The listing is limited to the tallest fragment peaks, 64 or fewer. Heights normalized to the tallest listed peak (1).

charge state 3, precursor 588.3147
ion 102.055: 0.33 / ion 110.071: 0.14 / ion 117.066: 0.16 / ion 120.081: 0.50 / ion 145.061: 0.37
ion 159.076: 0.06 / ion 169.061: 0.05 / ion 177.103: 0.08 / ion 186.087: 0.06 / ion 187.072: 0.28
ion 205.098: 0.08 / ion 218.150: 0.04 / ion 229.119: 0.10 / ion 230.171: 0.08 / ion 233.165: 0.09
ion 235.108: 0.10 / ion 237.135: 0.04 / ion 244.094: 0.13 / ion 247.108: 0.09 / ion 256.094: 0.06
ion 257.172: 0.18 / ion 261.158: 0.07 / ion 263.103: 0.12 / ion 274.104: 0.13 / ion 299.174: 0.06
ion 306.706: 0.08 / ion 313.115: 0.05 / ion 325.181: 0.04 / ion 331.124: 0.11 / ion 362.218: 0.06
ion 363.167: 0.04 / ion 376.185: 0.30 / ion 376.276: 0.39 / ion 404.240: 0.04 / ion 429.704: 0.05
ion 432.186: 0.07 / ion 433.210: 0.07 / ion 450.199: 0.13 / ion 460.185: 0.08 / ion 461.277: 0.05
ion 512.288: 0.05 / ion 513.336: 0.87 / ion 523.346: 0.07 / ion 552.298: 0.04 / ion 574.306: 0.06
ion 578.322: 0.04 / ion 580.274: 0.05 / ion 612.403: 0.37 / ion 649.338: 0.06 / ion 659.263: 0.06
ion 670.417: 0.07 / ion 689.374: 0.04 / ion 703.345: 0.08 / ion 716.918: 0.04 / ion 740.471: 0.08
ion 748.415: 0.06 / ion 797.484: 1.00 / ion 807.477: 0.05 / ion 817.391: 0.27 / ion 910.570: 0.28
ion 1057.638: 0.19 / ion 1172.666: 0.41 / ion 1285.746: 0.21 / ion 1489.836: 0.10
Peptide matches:
* SGEGFIDFIGQVHK(tmt) - confident, 99%
Precursor error: -1.7 ppm
Matched intensity: 83%
Residues the ladder does not order: S1-G2, G10-Q11
Assigned peaks: 102.06 -> immonium E, 110.07 -> immonium H, 117.07 -> a2, 120.08 -> immonium F, 145.06 -> b2, 159.08 -> int. GE-CO, 169.06 -> int. GE-H2O, 177.10 -> int. GF-CO, 186.09 -> int. GQ, 187.07 -> int. GE, 205.10 -> int. GF, 229.12 -> int. ID, 230.17 -> intact tag, 233.17 -> int. FI-CO, 235.11 -> int. DF-CO, 237.14 -> int. VH, 244.09 -> int. GEG, 256.09 -> b3-H2O, 257.17 -> y2^2, 261.16 -> int. FI, 263.10 -> int. DF, 274.10 -> b3, 299.17 -> int. IGQ, 306.71 -> y3^2, 313.12 -> b4-H2O, 331.12 -> b4, 362.22 -> y4-NH3^2, 376.19 -> int. FID, 376.28 -> y1, 433.21 -> int. GFID, 460.19 -> b5-H2O, 513.34 -> y2, 578.32 -> y8-NH3^2, 612.40 -> y3, 716.92 -> y10^2, 797.48 -> y5, 910.57 -> y6, 1057.64 -> y7, 1172.67 -> y8, 1285.75 -> y9, 1489.84 -> y11

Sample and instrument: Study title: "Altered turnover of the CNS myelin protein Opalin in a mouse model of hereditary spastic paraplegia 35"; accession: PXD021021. Sample from Mus musculus. The protease used was trypsin. The measurements were made on LTQ Orbitrap Velos. The peak lists were processed by MaxQuant, which moves fragments of known charge to their 1+ m/z.